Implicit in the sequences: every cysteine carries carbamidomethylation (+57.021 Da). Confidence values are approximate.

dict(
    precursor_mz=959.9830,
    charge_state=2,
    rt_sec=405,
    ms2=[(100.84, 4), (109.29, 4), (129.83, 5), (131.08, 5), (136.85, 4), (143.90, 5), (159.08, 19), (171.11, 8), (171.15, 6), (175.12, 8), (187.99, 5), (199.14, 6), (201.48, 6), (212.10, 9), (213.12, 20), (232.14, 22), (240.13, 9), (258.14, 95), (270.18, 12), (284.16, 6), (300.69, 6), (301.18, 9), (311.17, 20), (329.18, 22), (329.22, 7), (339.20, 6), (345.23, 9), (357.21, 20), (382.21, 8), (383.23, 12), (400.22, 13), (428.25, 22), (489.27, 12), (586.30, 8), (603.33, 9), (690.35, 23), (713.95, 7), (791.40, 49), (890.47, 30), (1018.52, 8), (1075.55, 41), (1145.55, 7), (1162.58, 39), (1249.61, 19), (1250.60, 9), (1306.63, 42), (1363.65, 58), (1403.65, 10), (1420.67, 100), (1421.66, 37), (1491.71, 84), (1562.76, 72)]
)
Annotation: a2 = 131.08 | b2 = 159.08 | int AV = 171.11 | y1 = 175.12 | int VV = 199.14 | y2 = 232.14 | b3-H2O = 240.13 | b3 = 258.14 | int AVV = 270.18 | int QVT-H2O = 311.17 | int QVT = 329.18 | b4-H2O = 339.20 | y3 = 345.23 | b4 = 357.21 | b5 = 428.25 | y5 = 489.27 | y6-NH3 = 586.30 | y6 = 603.33 | y7 = 690.35 | y8 = 791.40 | y9 = 890.47 | y10 = 1018.52 | y11 = 1075.55 | y12-NH3 = 1145.55 | y12 = 1162.58 | y13 = 1249.61 | y14 = 1306.63 | y15 = 1363.65 | y16-NH3 = 1403.65 | y16 = 1420.67 | y17 = 1491.71 | y18 = 1562.76
Best hit: SAVVAAGGGSSGQVTSNGSIGR
Estimated probability: 0.99
Runners-up: -
Precursor mass error: +0.5 ppm
Matched intensity: 83%
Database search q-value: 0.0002
Order not fixed by the main ion series: S1-A2, G18-S19

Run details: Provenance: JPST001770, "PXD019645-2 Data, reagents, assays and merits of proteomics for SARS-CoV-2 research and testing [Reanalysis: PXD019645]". The digest was prepared with trypsin. The spectra were recorded on Orbitrap Fusion Lumos.